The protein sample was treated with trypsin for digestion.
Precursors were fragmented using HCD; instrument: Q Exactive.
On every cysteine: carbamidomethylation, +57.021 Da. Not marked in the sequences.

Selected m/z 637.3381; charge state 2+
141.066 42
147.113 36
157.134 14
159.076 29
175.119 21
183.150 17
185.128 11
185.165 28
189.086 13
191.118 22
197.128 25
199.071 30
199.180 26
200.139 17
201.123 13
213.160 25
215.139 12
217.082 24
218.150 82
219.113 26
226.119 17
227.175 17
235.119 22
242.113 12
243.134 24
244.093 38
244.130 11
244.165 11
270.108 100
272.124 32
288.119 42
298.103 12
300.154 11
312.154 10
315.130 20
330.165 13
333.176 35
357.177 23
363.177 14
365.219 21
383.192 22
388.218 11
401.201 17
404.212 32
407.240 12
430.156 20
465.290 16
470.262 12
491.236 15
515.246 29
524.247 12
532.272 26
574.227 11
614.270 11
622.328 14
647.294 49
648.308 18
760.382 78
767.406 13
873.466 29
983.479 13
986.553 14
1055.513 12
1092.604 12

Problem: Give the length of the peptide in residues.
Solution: 12 residues long.

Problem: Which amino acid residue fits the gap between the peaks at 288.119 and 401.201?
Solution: The distance between the peaks is 113.082, which fits the residue mass of leucine or isoleucine (L/I), 113.084.

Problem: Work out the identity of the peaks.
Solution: 147.113 is y1 +K; 218.150 is y2 +A; 333.176 is y3 +D; 404.212 is y4 +A; 532.272 is y5 +Q; 647.294 is y6 +D; 760.382 is y7 +L; 873.466 is y8 +L; 986.553 is y9 +L; 159.076 is b2 +AS; 288.119 is b3 +E; 401.201 is b4 +L; 200.139 is y2-18; 201.123 is y2-17; 515.246 is y5-17; 141.066 is b2-18; 270.108 is b3-18; 383.192 is b4-18; 189.086 is SE-28 internal; 199.071 is SE-18 internal; 199.180 is LL-28 internal; 215.139 is EL-28 internal; 217.082 is SE internal; 227.175 is LL internal; 243.134 is EL internal; 244.093 is DQ internal; 312.154 is SEL-18 internal; 315.130 is DQA internal; 330.165 is SEL internal; 357.177 is LDQ internal; 430.156 is DQAD internal; 470.262 is LLDQ internal

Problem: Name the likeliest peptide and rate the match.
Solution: ASELLLDQADAK
Probability: 0.99
Close rivals: -